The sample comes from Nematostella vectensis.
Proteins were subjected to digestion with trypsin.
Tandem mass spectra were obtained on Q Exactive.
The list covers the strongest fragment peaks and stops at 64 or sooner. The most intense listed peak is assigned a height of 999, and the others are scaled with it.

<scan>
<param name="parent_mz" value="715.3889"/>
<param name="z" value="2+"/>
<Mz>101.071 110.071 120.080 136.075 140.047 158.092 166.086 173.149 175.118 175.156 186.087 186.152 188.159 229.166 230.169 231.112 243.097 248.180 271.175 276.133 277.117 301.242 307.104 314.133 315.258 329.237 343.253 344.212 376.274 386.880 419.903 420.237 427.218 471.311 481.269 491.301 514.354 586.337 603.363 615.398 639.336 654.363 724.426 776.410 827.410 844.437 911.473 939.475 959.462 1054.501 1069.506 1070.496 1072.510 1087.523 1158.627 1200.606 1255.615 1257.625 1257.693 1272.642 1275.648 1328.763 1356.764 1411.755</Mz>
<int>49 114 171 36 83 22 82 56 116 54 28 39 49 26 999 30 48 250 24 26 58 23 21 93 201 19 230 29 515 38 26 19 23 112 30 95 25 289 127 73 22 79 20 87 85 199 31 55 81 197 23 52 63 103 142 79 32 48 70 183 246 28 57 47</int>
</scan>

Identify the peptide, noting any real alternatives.
[TMT6plex]-IQDW[Trp->Kynurenin]YDK[TMT6plex]
Match probability: 90%

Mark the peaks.
101.071 imm Q, 136.075 imm Y, 230.169 cleaved tag, 315.258 a1, 343.253 b1, 376.274 y1, 471.311 b2, 491.301 y2, 586.337 b3, 654.363 y3, 776.410 b4, 827.410 y4-NH3, 844.437 y4, 911.473 a5, 939.475 b5, 959.462 y5, 1054.501 b6, 1069.506 y6-H2O, 1070.496 y6-NH3, 1087.523 y6